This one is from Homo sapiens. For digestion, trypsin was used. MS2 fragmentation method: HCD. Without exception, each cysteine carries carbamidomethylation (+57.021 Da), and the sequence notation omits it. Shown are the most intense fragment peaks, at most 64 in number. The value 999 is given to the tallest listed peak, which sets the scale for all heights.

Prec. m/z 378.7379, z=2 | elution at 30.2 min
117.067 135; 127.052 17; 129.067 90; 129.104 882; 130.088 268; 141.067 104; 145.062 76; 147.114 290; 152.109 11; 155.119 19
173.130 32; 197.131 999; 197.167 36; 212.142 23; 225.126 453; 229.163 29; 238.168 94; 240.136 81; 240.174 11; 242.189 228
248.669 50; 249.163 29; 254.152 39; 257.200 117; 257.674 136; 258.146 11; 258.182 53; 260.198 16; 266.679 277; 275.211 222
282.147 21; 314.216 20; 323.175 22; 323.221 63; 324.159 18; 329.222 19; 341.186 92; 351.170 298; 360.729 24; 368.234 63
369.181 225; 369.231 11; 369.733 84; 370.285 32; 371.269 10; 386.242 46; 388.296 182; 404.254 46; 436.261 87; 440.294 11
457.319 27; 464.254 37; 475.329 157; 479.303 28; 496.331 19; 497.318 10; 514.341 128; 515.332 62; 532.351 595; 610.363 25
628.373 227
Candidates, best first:
* (-17.03)-QLGSLKK (high)
Mods: cyclisation to pyroglutamate on the N-terminus | Calculated mass: 755.4541 Da | Precursor error: +9.4 ppm | Explained intensity: 86% | Protein: Surfeit locus protein 2 (SURF2, Q15527) | Taxon: Homo sapiens | Observed mass: 755.461 Da | Order taken from the database: none
Interpreted peaks: 147.114 = y1; 275.211 = y2; 388.296 = y3; 475.329 = y4; 238.168 = y4^2; 532.351 = y5; 266.679 = y5^2; 323.221 = y6^2; 225.126 = b2; 282.147 = b3; 369.181 = b4; 610.363 = b6; 129.104 = y1-18; 130.088 = y1-17; 257.200 = y2-18; 258.182 = y2-17; 370.285 = y3-18; 371.269 = y3-17; 457.319 = y4-18; 229.163 = y4-18^2; 514.341 = y5-18; 257.674 = y5-18^2; 314.216 = y6-18^2; 351.170 = b4-18; 464.254 = b5-18; 197.131 = a2; 254.152 = a3; 341.186 = a4; 369.733 = p-18^2; 117.067 = internal GS-28; 127.052 = internal GS-18; 145.062 = internal GS; 240.136 = internal LGS-18; 242.189 = internal LK; 258.146 = internal LGS; 329.222 = internal SLK; 386.242 = internal GSLK